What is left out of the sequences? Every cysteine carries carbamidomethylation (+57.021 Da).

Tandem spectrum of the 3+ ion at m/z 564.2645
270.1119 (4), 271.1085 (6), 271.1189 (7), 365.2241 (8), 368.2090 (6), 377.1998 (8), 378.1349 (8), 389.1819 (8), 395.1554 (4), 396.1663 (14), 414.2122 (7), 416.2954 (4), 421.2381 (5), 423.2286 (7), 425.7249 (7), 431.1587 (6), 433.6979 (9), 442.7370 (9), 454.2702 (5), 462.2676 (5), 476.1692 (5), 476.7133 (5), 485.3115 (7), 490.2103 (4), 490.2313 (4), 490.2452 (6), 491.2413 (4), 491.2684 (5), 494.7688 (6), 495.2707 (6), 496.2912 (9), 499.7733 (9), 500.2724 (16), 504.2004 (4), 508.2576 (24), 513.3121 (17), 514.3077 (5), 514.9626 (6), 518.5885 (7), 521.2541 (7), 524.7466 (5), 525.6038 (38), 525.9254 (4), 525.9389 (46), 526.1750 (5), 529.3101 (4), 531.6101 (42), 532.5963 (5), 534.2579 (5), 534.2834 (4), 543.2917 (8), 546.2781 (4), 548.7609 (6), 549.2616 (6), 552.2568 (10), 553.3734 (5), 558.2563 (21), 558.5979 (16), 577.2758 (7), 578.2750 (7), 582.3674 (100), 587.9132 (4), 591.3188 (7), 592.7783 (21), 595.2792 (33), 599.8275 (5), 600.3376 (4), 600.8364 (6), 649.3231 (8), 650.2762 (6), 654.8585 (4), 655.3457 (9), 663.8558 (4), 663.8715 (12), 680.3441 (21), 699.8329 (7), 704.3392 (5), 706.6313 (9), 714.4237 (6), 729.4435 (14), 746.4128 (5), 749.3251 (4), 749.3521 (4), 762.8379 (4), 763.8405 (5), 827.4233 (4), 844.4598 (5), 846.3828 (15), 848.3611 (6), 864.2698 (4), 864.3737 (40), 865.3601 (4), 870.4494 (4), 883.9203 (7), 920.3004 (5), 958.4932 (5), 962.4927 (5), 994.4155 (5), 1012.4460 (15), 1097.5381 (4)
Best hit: EHQISPGDFPS(ph)LRK
Conf.: almost certain, 99%
Mods: phosphorylation on S11 | Precursor error: -9.4 ppm | Intensity explained: 41% | Backbone bonds with an ion: 6 of 13 | Protein match: EH domain-containing protein 1 (EHD1, Q9H4M9) | Residues: 345-358 | Observed mass: 1689.772 Da | Order taken from the database: H2-S5, P6-G7, P10-S11, L12-K14
Ions assigned: 365.2241 y6-H3PO4++, 378.1349 b3-NH3, 414.2122 y6++, 416.2954 y3, 485.3115 y4-H3PO4, 490.2452 b4-H2O, 499.7733 y9-H3PO4++, 521.2541 y13+++, 531.6101 p-H3PO4+++, 543.2917 y10-H3PO4++, 548.7609 y9++, 549.2616 y9++ M+1, 558.2563 p-H2O+++, 558.5979 p-NH3+++, 577.2758 b5-H2O, 582.3674 y5-H3PO4, 595.2792 b5, 599.8275 y11-H3PO4++, 663.8558 y12-H3PO4++, 680.3441 y5, 704.3392 y12-NH3++, 729.4435 y6-H3PO4, 749.3521 b7, 763.8405 b13-H2O++, 827.4233 y6, 844.4598 y7-H3PO4, 864.3737 b8, 994.4155 b9-NH3

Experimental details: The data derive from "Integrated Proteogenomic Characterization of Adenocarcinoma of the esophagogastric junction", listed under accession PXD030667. The sample was obtained from Homo sapiens. Protein cleavage by trypsin. Data acquired on autoflex.